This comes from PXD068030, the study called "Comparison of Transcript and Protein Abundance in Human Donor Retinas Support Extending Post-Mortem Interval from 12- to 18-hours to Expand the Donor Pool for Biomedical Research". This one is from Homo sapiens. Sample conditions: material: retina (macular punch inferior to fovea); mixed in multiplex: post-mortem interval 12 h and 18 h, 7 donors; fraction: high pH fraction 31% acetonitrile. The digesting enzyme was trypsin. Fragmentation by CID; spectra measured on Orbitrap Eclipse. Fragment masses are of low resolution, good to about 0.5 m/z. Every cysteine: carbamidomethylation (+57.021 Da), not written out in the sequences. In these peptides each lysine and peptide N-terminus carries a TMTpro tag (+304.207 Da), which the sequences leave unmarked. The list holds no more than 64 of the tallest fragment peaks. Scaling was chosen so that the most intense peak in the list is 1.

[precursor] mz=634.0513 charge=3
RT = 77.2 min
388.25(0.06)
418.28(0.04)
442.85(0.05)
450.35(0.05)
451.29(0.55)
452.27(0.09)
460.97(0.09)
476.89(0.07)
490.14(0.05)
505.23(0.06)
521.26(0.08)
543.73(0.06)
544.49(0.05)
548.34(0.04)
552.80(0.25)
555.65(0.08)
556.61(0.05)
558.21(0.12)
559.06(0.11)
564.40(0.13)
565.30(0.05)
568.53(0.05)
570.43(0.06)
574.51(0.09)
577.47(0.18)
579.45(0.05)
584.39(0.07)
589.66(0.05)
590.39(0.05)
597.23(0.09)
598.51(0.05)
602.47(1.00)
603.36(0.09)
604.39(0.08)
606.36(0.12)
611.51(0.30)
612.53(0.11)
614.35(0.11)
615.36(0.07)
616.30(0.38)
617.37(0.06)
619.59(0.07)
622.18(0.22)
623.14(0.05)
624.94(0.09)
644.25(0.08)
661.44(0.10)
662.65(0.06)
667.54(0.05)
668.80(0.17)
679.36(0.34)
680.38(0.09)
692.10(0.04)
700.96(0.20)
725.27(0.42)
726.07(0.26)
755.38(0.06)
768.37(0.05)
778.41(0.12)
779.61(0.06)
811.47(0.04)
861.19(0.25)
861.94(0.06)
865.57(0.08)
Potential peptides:
#1 GVVFNVTTVDLK (confidence 99%)
Matched intensity: 46% | Cleavages seen: 6 of 11 | Taxon: Homo sapiens | Order not shown by the fragments: G1-F4, N5-V6
Interpreted peaks: b(9)-H2O++ = 602.47; y(1) = 451.29; b(11)++ = 725.27; y(3) = 679.36; b(9)++ = 611.51; b(8)-H2O++ = 552.80; b(10)++ = 668.80; y(2) = 564.40; y(4) = 778.41; y(3)-H2O = 661.44; y(3) iso1 = 680.38; y(8)++ = 597.23; b(6)++ = 460.97; y(1) iso1 = 452.27; y(2) iso1 = 565.30